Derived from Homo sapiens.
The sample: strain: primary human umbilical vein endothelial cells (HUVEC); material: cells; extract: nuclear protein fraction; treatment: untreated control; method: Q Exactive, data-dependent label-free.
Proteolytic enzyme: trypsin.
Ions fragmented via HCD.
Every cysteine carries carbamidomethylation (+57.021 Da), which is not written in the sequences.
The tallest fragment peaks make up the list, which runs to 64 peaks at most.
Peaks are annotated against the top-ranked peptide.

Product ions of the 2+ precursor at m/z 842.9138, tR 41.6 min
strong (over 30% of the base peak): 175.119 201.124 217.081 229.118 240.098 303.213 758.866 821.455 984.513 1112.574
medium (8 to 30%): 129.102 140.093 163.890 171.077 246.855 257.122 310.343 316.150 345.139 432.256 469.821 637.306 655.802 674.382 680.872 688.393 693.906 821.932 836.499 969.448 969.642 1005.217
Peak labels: 175.119 [y1]; 201.124 [a2]; 217.081 [ES internal]; 229.118 [b2]; 257.122 [QQ internal]; 303.213 [y2]; 316.150 [b3]; 345.139 [SEQ internal]; 432.256 [y3]; 674.382 [y5]; 821.455 [y6]; 984.513 [y7]; 1112.574 [y8]
First choice: VESEQQYFEIEKR [very high]
Precursor mass error: +1.6 ppm; Intensity explained: 62%; From protein: Nucleoprotein TPR (TPR, P12270); Taxon: Homo sapiens; Residues whose order the peaks leave open: V1-E2, E4-Q5, E9-I10